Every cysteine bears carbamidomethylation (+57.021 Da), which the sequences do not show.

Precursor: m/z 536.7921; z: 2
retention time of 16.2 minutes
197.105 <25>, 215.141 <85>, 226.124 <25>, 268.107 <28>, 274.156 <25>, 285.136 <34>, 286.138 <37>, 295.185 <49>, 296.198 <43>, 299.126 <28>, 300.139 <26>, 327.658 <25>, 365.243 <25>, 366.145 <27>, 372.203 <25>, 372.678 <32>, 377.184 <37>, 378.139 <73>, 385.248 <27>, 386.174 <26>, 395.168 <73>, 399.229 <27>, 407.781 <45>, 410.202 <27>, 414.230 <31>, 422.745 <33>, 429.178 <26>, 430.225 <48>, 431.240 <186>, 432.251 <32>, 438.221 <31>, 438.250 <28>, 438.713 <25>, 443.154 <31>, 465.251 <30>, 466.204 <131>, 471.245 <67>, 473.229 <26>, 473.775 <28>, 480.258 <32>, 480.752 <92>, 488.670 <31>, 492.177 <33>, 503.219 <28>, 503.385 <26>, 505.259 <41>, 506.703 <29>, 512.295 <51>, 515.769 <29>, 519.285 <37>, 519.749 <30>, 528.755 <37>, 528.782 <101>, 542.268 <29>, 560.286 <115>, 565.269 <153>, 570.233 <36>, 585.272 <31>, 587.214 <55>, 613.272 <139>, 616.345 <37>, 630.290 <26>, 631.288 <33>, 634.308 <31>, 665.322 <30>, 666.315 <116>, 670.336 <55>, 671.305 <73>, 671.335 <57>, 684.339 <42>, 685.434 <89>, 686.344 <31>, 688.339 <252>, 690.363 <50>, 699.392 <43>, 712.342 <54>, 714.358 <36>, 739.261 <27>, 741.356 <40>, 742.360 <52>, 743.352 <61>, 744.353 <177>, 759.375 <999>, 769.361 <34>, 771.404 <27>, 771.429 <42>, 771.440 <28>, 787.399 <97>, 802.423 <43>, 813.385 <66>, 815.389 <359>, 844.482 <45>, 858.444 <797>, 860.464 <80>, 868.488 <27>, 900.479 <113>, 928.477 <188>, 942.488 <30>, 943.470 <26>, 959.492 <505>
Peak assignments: b2 = 215.14; HF internal = 285.14; b3-H2O = 296.20; b4 = 385.25; QEH internal = 395.17; y3 = 431.24; AQEH internal = 466.20; y8-H2O++ = 471.25; y8++ = 480.26; y4-H2O = 542.27; y4 = 560.29; y5-H2O = 670.34; y5-NH3 = 671.31; y5 = 688.34; y6-H2O = 741.36; y6-NH3 = 742.36; y6 = 759.38; y7 = 858.44; y8 = 959.49
Match: ITVAQEHFK, probability 0.99
Mods: none
Explained intensity: 47%
Bond coverage: 6 of 8
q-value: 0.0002
Neutral mass: 1071.570 Da
Order not shown by the fragments: H7-K9

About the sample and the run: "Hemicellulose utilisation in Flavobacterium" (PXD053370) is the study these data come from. Taxonomy: Flavobacterium sp. F52. Conditions of this sample: strain: DSM2064 (UW101); material: whole cells; medium: minimal A medium with xyloglucan. Proteins were digested with trypsin. Recorded on Orbitrap Fusion.